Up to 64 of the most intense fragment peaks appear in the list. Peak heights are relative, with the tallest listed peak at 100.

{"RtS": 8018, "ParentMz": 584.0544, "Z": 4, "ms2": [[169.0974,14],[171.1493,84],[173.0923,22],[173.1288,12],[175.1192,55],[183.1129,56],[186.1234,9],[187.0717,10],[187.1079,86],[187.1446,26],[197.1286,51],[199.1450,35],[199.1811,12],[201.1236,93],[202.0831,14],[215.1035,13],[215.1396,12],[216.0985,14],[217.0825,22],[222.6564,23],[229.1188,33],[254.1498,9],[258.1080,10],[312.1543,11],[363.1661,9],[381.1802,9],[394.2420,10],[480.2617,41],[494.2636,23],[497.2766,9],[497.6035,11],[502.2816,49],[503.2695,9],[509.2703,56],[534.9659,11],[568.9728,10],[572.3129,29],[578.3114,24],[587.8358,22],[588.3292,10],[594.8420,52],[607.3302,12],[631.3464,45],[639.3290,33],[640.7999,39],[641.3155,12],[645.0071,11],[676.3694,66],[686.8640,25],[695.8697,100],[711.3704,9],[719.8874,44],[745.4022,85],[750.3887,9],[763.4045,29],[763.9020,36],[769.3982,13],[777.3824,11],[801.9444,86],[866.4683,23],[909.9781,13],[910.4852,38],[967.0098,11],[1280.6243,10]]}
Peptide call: EVATNSELVQ[Deamidated]SGKSEISELRR, secure, 99%
Theoretical neutral mass: 2332.1870 Da
Explained intensity: 37%
Neutral mass: 2332.188 Da
Order taken from the database: E1-V2, G12-E18, L19-R20
Assigned peaks: y1 at 175.12 | y3++ at 222.66 | y10++ at 587.84 | y11++ at 631.35 | y12++ at 695.87 | y13++ at 745.40 | y13+++ at 497.28 | y14++ at 801.94 | y14+++ at 534.97 | y15++ at 866.47 | y16++ at 909.98 | y17++ at 967.01 | y17+++ at 645.01 | y18++++ at 509.27 | b2 at 229.12 | y12-H2O++ at 686.86 | a2 at 201.12

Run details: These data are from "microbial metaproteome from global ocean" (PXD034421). The sample was obtained from Escherichia coli. Protein cleavage by trypsin. Instrument = Q Exactive.